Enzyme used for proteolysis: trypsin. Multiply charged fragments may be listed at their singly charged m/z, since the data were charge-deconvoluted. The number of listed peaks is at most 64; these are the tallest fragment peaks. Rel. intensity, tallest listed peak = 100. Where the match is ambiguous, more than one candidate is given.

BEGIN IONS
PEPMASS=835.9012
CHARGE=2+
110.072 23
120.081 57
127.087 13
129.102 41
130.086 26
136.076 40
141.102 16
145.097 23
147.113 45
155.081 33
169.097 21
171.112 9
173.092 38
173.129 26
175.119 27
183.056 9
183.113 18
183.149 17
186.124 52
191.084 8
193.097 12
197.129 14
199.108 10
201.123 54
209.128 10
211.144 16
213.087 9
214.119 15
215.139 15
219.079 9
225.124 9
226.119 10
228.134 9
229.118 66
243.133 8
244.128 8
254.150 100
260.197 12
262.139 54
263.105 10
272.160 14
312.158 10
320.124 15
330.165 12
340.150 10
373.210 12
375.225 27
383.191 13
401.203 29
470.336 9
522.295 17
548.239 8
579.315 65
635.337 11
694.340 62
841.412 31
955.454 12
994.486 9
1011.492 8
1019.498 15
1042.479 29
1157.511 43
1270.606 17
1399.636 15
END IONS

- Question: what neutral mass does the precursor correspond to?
  The calculation (m/z − 1.00728) × 2 returns 1669.788 Da.

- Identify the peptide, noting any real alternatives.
  1. ATVELDSNFN[Deamidated]GFLDK (confidence 0.99)

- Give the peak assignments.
  - 120.081: imm F
- 129.102: y1-H2O+
- 130.086: y1-NH3+
- 145.097: a2+
- 147.113: y1+
- 155.081: b2-H2O+
- 173.092: b2+
- 173.129: internal TV-CO
- 183.113: internal TV-H2O
- 201.123: internal TV
- 215.139: internal EL-CO
- 225.124: internal EL-H2O
- 229.118: internal VE
- 243.133: internal EL
- 244.128: y2-H2O+
- 254.150: b3-H2O+
- 262.139: y2+
- 272.160: b3+
- 312.158: internal TVE-H2O
- 320.124: internal FN[Deamidated]G
- 330.165: internal TVE
- 373.210: a4+
- 375.225: y3+
- 383.191: b4-H2O+
- 401.203: b4+
- 522.295: y4+
- 579.315: y5+
- 694.340: y6+
- 841.412: y7+
- 955.454: y8+
- 1042.479: y9+
- 1157.511: y10+
- 1270.606: y11+
- 1399.636: y12+